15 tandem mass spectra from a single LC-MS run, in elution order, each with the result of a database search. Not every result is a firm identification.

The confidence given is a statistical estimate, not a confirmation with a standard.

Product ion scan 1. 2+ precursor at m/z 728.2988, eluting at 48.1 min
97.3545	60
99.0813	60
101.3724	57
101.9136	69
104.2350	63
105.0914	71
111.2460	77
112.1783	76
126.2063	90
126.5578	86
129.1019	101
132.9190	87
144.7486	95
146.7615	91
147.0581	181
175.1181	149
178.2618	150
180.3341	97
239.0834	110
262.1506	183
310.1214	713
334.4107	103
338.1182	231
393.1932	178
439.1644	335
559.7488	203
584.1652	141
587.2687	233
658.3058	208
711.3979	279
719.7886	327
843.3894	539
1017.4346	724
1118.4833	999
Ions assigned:
y10: 1118.4833
y9: 1017.4346
a2: 310.1214
y8: 843.3894
b3: 439.1644
parent-NH3^2+: 719.7886
y5: 587.2687
b2: 338.1182
y6: 658.3058
y10^2+: 559.7488
y2: 262.1506
a1: 147.0581
y3: 393.1932
y1: 175.1181
Rank 1: C[+71.0371]YTC[+71.0371]GQAGHMSR - 0.90

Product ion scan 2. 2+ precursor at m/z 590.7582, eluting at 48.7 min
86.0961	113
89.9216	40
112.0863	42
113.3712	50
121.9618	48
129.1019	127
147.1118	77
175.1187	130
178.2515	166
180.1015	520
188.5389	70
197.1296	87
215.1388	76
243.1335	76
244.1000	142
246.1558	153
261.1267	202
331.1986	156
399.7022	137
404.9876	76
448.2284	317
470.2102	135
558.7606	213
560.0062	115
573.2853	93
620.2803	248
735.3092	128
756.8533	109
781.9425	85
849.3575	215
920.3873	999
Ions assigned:
y8: 920.3873
y5: 620.2803
y7: 849.3575
parent-CH4SO^2+: 558.7606
b2: 261.1267
y1: 175.1187
y6: 735.3092
imm L/I: 86.0961
b2-CH4SO: 197.1296
imm R-NH3: 112.0863
Rank 1: IM[+15.9949]ANDGC[+71.0371]VDR - 0.90

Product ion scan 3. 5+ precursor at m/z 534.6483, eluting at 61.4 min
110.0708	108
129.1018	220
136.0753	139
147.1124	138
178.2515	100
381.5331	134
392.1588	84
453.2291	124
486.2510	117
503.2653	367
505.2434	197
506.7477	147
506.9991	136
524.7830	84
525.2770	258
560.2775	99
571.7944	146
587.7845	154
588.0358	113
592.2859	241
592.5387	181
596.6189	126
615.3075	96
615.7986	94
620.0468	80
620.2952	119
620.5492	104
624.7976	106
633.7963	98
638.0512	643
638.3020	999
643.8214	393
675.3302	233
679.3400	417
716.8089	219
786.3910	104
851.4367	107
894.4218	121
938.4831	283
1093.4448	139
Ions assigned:
y13^2+: 679.3400
y12^2+: 643.8214
y9^2+: 503.2653
y19^3+: 675.3302
y10^2+: 571.7944
y10^3+: 381.5331
y17^3+: 596.6189
y13^3+: 453.2291
y17^2+: 894.4218
y14^3+: 486.2510
imm H: 110.0708
y15^2+: 786.3910
y11^2+: 615.3075
b6^2+: 392.1588
Rank 1: C[+71.0371]EENVHVSEDVAGSHGSFTNARPR - 0.90

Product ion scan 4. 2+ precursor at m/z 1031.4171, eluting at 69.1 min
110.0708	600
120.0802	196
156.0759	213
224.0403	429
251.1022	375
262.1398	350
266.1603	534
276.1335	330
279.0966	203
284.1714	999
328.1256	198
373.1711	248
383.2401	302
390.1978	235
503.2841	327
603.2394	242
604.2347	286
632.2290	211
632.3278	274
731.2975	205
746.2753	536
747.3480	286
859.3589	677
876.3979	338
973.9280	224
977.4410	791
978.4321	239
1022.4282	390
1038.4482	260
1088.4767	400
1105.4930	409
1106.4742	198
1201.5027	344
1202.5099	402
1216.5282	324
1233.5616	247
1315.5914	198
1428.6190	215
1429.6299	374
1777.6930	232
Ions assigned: none made
Rank 1: none found

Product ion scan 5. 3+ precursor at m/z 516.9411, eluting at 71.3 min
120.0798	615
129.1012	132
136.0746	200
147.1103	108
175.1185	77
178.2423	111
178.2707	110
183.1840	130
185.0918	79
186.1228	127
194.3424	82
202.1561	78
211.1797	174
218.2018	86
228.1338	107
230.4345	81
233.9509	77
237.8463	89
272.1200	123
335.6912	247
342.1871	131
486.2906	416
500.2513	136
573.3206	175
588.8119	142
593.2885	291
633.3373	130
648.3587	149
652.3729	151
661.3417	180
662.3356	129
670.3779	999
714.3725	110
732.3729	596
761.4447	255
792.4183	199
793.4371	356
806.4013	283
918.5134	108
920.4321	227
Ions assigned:
y6: 670.3779
imm F: 120.0798
b7: 732.3729
y4: 486.2906
y6^2+: 335.6912
b6: 661.3417
y5: 573.3206
y6-H2O: 652.3729
y1-H2O: 129.1012
a6: 633.3373
b7-H2O: 714.3725
y1: 147.1103
int PS: 185.0918
Rank 1: C[+71.0371]KVTSAAFPSPIEK - 0.90

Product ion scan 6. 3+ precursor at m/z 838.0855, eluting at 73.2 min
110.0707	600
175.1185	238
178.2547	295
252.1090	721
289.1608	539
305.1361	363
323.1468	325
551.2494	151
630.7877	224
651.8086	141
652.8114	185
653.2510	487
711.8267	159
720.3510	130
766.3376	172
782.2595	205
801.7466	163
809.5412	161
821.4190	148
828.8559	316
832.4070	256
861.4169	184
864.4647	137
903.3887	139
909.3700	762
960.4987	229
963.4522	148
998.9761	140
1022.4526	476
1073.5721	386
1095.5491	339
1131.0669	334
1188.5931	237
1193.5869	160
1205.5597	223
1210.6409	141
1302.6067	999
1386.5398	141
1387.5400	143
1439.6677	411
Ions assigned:
y11: 1302.6067
b2: 252.1090
imm H: 110.0707
y12: 1439.6677
b10: 1073.5721
b3-H2O: 305.1361
y19^2+: 1095.5491
y20^2+: 1131.0669
b3: 323.1468
parent-NH3^3+: 832.4070
y1: 175.1185
b9: 960.4987
y10: 1205.5597
b8: 861.4169
y12-NH3^2+: 711.8267
y8: 963.4522
b11: 1210.6409
y11^2+: 651.8086
Rank 1: HNAPVNEVVIHPNQGELISC[+71.0371]DR - 0.90

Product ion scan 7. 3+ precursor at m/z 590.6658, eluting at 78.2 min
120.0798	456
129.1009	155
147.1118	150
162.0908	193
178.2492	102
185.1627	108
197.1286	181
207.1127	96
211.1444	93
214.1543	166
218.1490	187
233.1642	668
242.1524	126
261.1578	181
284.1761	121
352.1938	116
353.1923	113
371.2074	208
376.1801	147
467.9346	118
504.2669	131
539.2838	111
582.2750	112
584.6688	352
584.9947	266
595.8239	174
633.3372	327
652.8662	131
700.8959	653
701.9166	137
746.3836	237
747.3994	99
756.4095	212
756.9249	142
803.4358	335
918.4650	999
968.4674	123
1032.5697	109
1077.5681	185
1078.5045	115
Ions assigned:
y12^2+: 700.8959
parent-H2O^3+: 584.6688
b14-H2O^2+: 803.4358
parent-NH3^3+: 584.9947
y13-NH3^2+: 756.4095
y2: 218.1490
y9: 1077.5681
y10^2+: 595.8239
a2: 214.1543
y1-H2O: 129.1009
y1: 147.1118
b2: 242.1524
b3-H2O: 352.1938
y9^2+: 539.2838
Rank 1: QLQPILC[+71.0371]SKEELVAK - 0.90

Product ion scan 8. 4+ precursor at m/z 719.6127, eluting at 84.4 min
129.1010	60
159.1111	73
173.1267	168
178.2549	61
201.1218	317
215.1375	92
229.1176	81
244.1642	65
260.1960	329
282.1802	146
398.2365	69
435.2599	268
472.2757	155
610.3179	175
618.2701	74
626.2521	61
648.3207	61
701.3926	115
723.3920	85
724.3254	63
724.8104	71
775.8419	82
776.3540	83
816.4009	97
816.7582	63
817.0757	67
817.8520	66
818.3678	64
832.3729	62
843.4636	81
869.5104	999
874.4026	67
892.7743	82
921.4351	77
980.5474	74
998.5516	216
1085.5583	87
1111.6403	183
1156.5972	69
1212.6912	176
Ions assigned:
y8: 869.5104
y2: 260.1960
b2: 201.1218
y8^2+: 435.2599
y9: 998.5516
y10: 1111.6403
y11: 1212.6912
int PATKPD: 610.3179
a2: 173.1267
y4: 472.2757
b3-H2O: 282.1802
y22^3+: 816.4009
int LT: 215.1375
b14^2+: 775.8419
int VE: 229.1176
y25^3+: 921.4351
y9-H2O: 980.5474
int PATK: 398.2365
b16-NH3^2+: 874.4026
b15^2+: 832.3729
y1-H2O: 129.1010
Rank 1: ISVESGGC[+71.0371]HGFQYNLTLEPATKPDIK - 0.90

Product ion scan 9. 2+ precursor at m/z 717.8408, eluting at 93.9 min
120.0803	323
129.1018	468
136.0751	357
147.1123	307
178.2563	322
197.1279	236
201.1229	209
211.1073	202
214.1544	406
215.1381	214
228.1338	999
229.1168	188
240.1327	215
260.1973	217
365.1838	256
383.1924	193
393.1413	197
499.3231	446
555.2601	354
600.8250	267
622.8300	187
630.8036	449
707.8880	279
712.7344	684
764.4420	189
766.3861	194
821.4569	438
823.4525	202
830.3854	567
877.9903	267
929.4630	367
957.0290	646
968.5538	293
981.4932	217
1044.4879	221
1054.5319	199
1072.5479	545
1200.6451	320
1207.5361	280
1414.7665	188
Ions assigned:
b2: 228.1338
y6: 830.3854
y1-H2O: 129.1018
y7: 929.4630
imm Y: 136.0751
y4: 555.2601
imm F: 120.0803
y1: 147.1123
y9: 1207.5361
y8: 1044.4879
b2-NH3: 211.1073
int NYD: 393.1413
y6-CH4SO: 766.3861
Rank 1: INYDVFQFM(+15.99)NK - 0.99

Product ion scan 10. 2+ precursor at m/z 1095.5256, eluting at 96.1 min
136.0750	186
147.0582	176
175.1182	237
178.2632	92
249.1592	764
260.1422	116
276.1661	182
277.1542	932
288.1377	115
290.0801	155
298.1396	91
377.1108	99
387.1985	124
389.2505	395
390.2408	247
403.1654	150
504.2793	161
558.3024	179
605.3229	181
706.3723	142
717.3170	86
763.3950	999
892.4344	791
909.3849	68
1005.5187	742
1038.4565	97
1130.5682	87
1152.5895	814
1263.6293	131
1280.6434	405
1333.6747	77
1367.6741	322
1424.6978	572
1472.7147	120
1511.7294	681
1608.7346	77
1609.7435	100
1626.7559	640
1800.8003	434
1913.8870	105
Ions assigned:
y7: 763.3950
b2: 277.1542
y10: 1152.5895
y8: 892.4344
a2: 249.1592
y9: 1005.5187
y14: 1511.7294
y15: 1626.7559
y13: 1424.6978
y16: 1800.8003
y11: 1280.6434
y3: 389.2505
y12: 1367.6741
b3: 390.2408
y1: 175.1182
imm Y: 136.0750
y2: 276.1661
y5: 605.3229
y4: 504.2793
int C[+71.0371]D: 290.0801
int LC[+71.0371]D: 403.1654
y6: 706.3723
y11-NH3: 1263.6293
int LC[+71.0371]-CO: 260.1422
int LC[+71.0371]: 288.1377
y17: 1913.8870
y15-NH3: 1609.7435
int C[+71.0371]DS: 377.1108
b9: 1038.4565
y15-H2O: 1608.7346
Rank 1: IYLC[+71.0371]DSGSQFLEGTTDITR - 0.90

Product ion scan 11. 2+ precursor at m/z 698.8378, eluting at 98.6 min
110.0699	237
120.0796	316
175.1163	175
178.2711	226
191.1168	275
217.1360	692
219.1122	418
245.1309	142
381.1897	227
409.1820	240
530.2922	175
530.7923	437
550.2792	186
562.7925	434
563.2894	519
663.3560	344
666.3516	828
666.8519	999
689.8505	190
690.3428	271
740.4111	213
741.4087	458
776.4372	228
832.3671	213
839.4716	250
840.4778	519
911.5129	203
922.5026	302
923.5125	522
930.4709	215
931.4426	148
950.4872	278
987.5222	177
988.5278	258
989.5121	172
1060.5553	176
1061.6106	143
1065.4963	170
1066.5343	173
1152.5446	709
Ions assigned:
y9: 1152.5446
a2: 217.1360
y5: 663.3560
imm F: 120.0796
y7: 950.4872
y6: 776.4372
y4: 550.2792
y1: 175.1163
y8: 1065.4963
b2: 245.1309
Rank 1: MLSDC[+71.0371]LLNNFR - 0.90

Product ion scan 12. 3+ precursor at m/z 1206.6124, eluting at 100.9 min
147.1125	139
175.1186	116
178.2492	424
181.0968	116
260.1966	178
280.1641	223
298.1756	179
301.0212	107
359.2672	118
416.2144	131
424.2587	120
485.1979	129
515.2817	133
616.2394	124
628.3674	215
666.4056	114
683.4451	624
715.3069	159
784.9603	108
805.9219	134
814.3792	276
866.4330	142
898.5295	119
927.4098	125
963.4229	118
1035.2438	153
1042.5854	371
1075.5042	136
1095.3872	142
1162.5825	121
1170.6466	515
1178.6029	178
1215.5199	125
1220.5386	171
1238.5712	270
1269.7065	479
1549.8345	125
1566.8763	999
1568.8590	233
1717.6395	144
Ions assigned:
y16: 1566.8763
y6: 683.4451
y12: 1170.6466
y13: 1269.7065
y10: 1042.5854
b12: 1238.5712
int VPT-H2O: 280.1641
b7: 628.3674
int VPT: 298.1756
y2: 260.1966
y1: 147.1125
b11: 1075.5042
b6: 515.2817
int PGSEN: 485.1979
y16-NH3: 1549.8345
int PGSENM: 616.2394
y8: 898.5295
y3: 359.2672
Rank 1: VSGSIAIC[+71.0371]GTDYPGSENMVVPTVVGAGSSQPINVIK - 0.90

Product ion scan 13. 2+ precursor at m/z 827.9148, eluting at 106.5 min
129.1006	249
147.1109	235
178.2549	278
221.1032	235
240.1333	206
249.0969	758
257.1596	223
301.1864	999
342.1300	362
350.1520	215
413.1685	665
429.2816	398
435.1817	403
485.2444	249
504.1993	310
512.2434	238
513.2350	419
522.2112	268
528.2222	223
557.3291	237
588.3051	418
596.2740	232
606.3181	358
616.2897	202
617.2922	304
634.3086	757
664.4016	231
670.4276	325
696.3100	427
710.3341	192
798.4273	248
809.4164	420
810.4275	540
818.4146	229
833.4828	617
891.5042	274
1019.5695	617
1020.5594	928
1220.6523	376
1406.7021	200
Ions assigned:
b2: 249.0969
b8^2+: 513.2350
b3: 435.1817
y11: 1220.6523
b4-H2O: 504.1993
b5-H2O: 617.2922
y8: 891.5042
b4: 522.2112
y1: 147.1109
a2: 221.1032
b10-H2O^2+: 596.2740
Rank 1: (-17.03)-QHWSIEFNALDALK - 0.90

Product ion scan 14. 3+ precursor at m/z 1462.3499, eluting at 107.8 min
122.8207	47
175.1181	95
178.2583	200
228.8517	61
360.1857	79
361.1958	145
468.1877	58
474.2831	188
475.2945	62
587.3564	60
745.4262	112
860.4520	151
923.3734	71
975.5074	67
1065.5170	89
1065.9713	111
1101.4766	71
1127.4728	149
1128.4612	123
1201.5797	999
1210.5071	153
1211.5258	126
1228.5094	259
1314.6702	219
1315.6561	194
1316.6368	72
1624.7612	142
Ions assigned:
y10: 1201.5797
b11: 1228.5094
y11: 1314.6702
y3: 474.2831
b11-H2O: 1210.5071
y7: 860.4520
b10: 1127.4728
y2: 361.1958
y13: 1624.7612
y6: 745.4262
y1: 175.1181
b9-H2O: 923.3734
y8: 975.5074
y4: 587.3564
Rank 1: ETVHESNSGWTPVYVTDNLATMSIQYM(+15.99)LPEDDSAIIWR - 0.85 / none of these - 0.15

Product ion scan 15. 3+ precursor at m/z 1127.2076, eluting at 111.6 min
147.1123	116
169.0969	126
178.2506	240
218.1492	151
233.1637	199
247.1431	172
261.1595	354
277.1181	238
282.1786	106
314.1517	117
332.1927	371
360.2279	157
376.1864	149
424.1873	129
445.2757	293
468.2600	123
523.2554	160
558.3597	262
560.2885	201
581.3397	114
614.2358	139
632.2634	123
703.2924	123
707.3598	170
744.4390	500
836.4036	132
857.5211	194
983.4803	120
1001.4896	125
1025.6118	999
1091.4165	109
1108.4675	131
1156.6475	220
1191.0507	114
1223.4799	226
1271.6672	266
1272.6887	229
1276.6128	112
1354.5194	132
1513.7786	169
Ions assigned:
y9: 1025.6118
y6: 744.4390
y3: 332.1927
b2: 261.1595
y4: 445.2757
y11: 1271.6672
y5: 558.3597
int FE: 277.1181
y10: 1156.6475
a2: 233.1637
y7: 857.5211
int FV: 247.1431
y13: 1513.7786
int FVFE: 523.2554
b3: 360.2279
y2: 218.1492
int VFE: 376.1864
int FEF: 424.1873
int PA: 169.0969
int PAIW: 468.2600
y1: 147.1123
int PAIWL: 581.3397
int PAI: 282.1786
Rank 1: IFVFEFSMPSDTSGSAYNQDMPAIWLLNAK - 0.90

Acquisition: Yeast (Saccharomyces cerevisiae) strains expressing HA-tagged Tom40 or a Tom40-18 variant were compared with a pdr5-deletion strain carrying the empty p426-ADH vector, four replicates each. The design likely probes proteins associated with the mitochondrial outer membrane translocase Tom40. The peptides come from proteins digested with trypsin. Fragmentation = HCD.